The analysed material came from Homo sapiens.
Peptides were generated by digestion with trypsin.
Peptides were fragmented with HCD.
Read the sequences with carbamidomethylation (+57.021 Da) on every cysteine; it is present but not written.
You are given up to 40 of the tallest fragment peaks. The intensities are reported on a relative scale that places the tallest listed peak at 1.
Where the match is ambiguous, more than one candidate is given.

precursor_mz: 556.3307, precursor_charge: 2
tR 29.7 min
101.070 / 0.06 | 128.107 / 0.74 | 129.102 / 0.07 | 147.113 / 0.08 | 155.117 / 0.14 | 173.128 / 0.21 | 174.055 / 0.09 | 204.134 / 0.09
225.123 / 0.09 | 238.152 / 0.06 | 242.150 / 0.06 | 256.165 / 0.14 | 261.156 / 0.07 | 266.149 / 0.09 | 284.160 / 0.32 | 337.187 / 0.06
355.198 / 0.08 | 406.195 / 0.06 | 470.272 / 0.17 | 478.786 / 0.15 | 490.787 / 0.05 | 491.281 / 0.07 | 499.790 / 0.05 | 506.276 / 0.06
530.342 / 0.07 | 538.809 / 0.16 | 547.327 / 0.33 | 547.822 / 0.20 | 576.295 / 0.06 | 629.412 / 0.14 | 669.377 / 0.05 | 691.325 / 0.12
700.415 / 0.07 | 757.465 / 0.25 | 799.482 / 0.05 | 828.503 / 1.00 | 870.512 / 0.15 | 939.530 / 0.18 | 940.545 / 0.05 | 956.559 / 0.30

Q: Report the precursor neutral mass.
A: 1110.647 Da, from (m/z − 1.00728) × 2.

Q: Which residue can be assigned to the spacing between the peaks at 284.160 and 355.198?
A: The step is 71.038; alanine (A) has residue mass 71.037 and matches it.

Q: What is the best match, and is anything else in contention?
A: (ac)-LQAQVRIGGK
Match confidence: very strong

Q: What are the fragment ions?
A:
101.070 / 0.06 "immonium Q" | 128.107 / 0.74 "a1" | 129.102 / 0.07 "y1-H2O" | 147.113 / 0.08 "y1" | 155.117 / 0.14 "none" | 173.128 / 0.21 "none" | 174.055 / 0.09 "none" | 204.134 / 0.09 "y2"
225.123 / 0.09 "none" | 238.152 / 0.06 "none" | 242.150 / 0.06 "none" | 256.165 / 0.14 "a2" | 261.156 / 0.07 "y3" | 266.149 / 0.09 "b2-H2O" | 284.160 / 0.32 "b2" | 337.187 / 0.06 "b3-H2O"
355.198 / 0.08 "b3" | 406.195 / 0.06 "none" | 470.272 / 0.17 "y9-NH3 2+" | 478.786 / 0.15 "y9 2+" | 490.787 / 0.05 "none" | 491.281 / 0.07 "none" | 499.790 / 0.05 "none" | 506.276 / 0.06 "none"
530.342 / 0.07 "y5" | 538.809 / 0.16 "none" | 547.327 / 0.33 "prec-H2O 2+" | 547.822 / 0.20 "prec-NH3 2+" | 576.295 / 0.06 "none" | 629.412 / 0.14 "y6" | 669.377 / 0.05 "none" | 691.325 / 0.12 "none"
700.415 / 0.07 "none" | 757.465 / 0.25 "y7" | 799.482 / 0.05 "none" | 828.503 / 1.00 "y8" | 870.512 / 0.15 "none" | 939.530 / 0.18 "y9-NH3" | 940.545 / 0.05 "none" | 956.559 / 0.30 "y9"

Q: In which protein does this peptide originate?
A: Transcription factor BTF3 (BTF3, P20290), residues 58 to 67; the same sequence is also encoded elsewhere (other genes: 1).

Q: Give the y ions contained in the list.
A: y1, y2, y3, y5, y6, y7, y8 and y9.